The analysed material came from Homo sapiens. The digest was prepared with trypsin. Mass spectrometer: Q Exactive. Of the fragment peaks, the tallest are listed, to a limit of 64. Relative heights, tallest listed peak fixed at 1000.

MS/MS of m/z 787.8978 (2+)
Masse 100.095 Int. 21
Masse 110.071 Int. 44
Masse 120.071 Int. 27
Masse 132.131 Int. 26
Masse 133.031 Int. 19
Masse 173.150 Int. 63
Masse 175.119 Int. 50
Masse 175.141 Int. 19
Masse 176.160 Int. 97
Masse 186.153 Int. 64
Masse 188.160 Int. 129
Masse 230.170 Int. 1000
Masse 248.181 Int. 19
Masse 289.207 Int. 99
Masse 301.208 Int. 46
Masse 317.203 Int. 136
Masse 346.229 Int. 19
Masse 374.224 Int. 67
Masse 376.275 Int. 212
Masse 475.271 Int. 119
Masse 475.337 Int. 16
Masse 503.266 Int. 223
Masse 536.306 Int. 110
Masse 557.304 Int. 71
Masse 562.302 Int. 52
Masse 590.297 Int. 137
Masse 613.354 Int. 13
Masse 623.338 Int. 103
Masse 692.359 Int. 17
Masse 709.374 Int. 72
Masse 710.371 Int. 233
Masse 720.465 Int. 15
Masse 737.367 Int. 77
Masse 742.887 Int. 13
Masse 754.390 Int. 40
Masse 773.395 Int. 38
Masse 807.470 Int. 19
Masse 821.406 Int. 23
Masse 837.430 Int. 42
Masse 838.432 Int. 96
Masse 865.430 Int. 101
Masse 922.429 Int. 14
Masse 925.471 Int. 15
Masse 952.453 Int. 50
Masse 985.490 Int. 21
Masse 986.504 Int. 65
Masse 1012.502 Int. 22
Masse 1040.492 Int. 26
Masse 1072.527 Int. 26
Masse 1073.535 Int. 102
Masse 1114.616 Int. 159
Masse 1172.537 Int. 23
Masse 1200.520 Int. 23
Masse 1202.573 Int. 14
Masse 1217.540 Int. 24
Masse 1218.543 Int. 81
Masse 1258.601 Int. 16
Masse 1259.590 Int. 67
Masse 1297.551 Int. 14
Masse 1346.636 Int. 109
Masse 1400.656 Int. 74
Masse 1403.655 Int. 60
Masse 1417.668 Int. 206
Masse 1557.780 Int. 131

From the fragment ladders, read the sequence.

The precursor ion at m/z 787.8978 carries charge 2+, so its neutral mass is 1573.781 Da.

Stepping through the y ions from the C-terminus, beginning from water plus a proton (19.018):
y1 376.275: +357.257 = K(+229.16)
y2 536.306: +160.031 = C(+57.02)
y3 623.338: +87.032 = S
y4 710.371: +87.033 = S
y5 838.432: +128.061 = Q
y6 985.490: +147.058 = F
y7 1072.527: +87.037 = S
y(n) 1258.601: +186.074 = a gap consistent with W, or A + D, or E + G
The whole peptide (MH+) lies 316.19 above the last y ion, matching S with the terminal +229.16

The b-ion series, read from the N-terminus, with a start of 1.007 (one proton):
b1 317.203: +316.196 = S with the terminal +229.16
b2 374.224: +57.021 = G
b3 503.266: +129.042 = E
b4 590.297: +87.031 = S
b5 737.367: +147.070 = F
b6 865.430: +128.063 = Q
b7 952.453: +87.023 = S
Gap between the last b ion and the whole peptide (MH+, less water): 604.32 = a stretch that the mass alone does not identify

The peptide that matches is [+229.1629]-SGESFQSSC[+57.0215]K[+229.1629], with a calculated mass of 1573.781 Da.

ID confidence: 0.99
Peak identities: whole tag at 230.17, a1 at 289.21, b1 at 317.20, a2 at 346.23, b2 at 374.22, y1 at 376.28, a3 at 475.27, b3 at 503.27, y2 at 536.31, a4 at 562.30, b4 at 590.30, y3 at 623.34, y4-H2O at 692.36, a5 at 709.37, y4 at 710.37, b5 at 737.37, y5-NH3 at 821.41, a6 at 837.43, y5 at 838.43, b6 at 865.43, b7 at 952.45, y6 at 985.49, y7 at 1072.53, y9 at 1258.60